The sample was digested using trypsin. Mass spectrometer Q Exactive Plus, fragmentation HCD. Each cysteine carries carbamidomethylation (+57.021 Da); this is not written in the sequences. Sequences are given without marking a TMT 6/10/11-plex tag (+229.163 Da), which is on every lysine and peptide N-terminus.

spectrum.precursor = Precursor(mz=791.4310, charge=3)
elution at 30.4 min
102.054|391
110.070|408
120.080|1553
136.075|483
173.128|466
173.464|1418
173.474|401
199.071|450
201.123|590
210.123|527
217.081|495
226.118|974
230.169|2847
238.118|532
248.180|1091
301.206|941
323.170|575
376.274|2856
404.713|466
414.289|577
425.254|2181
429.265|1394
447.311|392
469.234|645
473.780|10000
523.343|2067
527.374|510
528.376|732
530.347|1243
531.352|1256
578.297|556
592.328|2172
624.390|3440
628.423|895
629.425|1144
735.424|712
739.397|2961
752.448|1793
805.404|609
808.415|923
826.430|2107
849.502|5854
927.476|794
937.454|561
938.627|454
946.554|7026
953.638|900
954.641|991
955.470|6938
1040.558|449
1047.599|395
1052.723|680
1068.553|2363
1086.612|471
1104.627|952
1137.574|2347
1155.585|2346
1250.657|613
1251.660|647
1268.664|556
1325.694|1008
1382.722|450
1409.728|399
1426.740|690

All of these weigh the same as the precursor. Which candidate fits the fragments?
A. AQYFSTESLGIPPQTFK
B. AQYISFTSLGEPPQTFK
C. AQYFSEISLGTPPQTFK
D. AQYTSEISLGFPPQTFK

Best fit: C
b and y ions matched in the spectrum: 15 for A, 13 for B, 21 for C and 12 for D.

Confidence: 99%
Fragment ions: y1 (376.274), y2 (523.343), y3 (624.390), y4 (752.448), y5 (849.502), y5(2+) (425.254), y6 (946.554), y6(2+) (473.780), y7 (1047.599), y8 (1104.627), b1 (301.206), b2 (429.265), b3 (592.328), b4 (739.397), b5 (826.430), b6 (955.470), b7 (1068.553), b8 (1155.585), b9 (1268.664), b10 (1325.694), b11 (1426.740), y4-NH3 (735.424), y8-H2O (1086.612), b5-H2O (808.415), b6-H2O (937.454), b8-H2O (1137.574), b9-H2O (1250.657), a6 (927.476), a7 (1040.558), int. IS-CO (173.128), int. SE-H2O (199.071), int. IS (201.123), int. SE (217.081), int. PQ (226.118), int. PPQ (323.170), immonium E (102.054), immonium F (120.080), immonium Y (136.075), tag ion (230.169), b9-H2O M+1 (1251.660)